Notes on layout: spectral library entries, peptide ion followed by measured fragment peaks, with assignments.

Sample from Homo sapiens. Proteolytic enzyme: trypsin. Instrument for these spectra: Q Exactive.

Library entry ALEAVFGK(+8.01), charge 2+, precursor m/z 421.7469
1. '70.0653','2'
2. '72.0809','14' [immonium V]
3. '73.0935','1'
4. '74.0601','3'
5. '80.9120','1'
6. '84.0444','5' [immonium E-H2O]
7. '84.0809','2'
8. '85.0106','2'
9. '86.0964','100' [immonium L/I]
10. '88.3763','2'
11. '90.0943','8'
12. '92.0165','2'
13. '102.0548','6' [immonium E]
14. '103.0512','1'
15. '110.0715','2'
16. '120.0807','16' [immonium F]
17. '128.1062','1'
18. '129.1019','2'
19. '134.9932','2'
20. '136.0761','2'
21. '137.1046','3'
22. '137.1165','10' [y1-H2O]
23. '143.1174','2' [internal-AV-CO]
24. '147.1127','2'
25. '154.1049','2'
26. '155.1272','10' [y1]
27. '157.1335','91' [a2]
28. '160.0420','2'
29. '171.1128','3' [internal-AV]
30. '173.0925','2' [internal-EA-CO]
31. '175.1197','2'
32. '185.1282','25' [b2]
33. '194.1379','4' [y2-H2O]
34. '201.0868','12' [internal-EA]
35. '210.0244','4'
36. '211.1453','1'
37. '212.1487','24' [y2]
38. '215.1388','4' [internal-LE-CO]
39. '243.1334','6' [internal-LE]
40. '254.1491','4'
41. '278.9841','2'
42. '300.1548','5' [internal-EAV]
43. '301.1538','3'
44. '314.1712','3' [b3]
45. '341.2078','2' [y3-H2O]
46. '359.2168','27' [y3]
47. '386.1711','3'
48. '458.2863','6' [y4]
49. '484.2798','2' [b5]
50. '529.3220','8' [y5]
51. '552.8335','2'
52. '658.3663','8' [y6]
53. '659.3602','2'
Probability: 0.99

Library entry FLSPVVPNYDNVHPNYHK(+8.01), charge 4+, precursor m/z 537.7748
1. '155.1271','28' [y1]
2. '156.0769','9'
3. '157.0972','12'
4. '167.0815','21'
5. '169.1337','45'
6. '172.1156','50'
7. '178.0533','18'
8. '184.1084','12'
9. '185.0924','27'
10. '197.1286','49'
11. '203.1028','16'
12. '209.1281','9'
13. '210.0254','13'
14. '212.1032','54'
15. '212.1480','10'
16. '217.1371','100'
17. '231.0977','29'
18. '233.1650','34' [a2]
19. '245.1317','16'
20. '250.1188','13'
21. '254.1953','12'
22. '256.1660','13'
23. '261.1600','21' [b2]
24. '266.1507','10' [internal-SPV-H2O]
25. '274.1758','18' [y2-H2O]
26. '278.1150','9'
27. '284.1607','39' [internal-SPV]
28. '287.2121','8'
29. '292.1855','20' [y2]
30. '296.1962','14' [internal-PVV]
31. '299.0612','11'
32. '301.1311','10'
33. '302.1347','33'
34. '322.1848','12'
35. '331.1513','12'
36. '344.1958','8'
37. '348.1920','23' [b3]
38. '355.2323','9'
39. '375.1682','17' [internal-PNY]
40. '383.2286','8' [internal-SPVV]
41. '402.2435','10'
42. '415.2226','10'
43. '445.2421','9' [b4]
44. '455.2513','11' [y3]
45. '484.2256','10'
46. '490.2006','11'
47. '512.2258','18' [internal-HPNY]
48. '516.3186','13' [a5]
49. '530.2378','11'
50. '544.3126','27' [b5]
51. '569.2892','16' [y4]
52. '648.3328','15'
53. '666.3449','69' [y5]
54. '684.3276','14'
55. '686.2892','8'
56. '703.3112','8'
57. '753.3519','10' [y12(2+)]
58. '785.4081','12'
59. '803.3991','15' [y6]
60. '822.4016','17'
61. '823.4156','10'
62. '840.3668','17'
63. '953.4417','23'
64. '1114.4813','8'
Probability: 0.99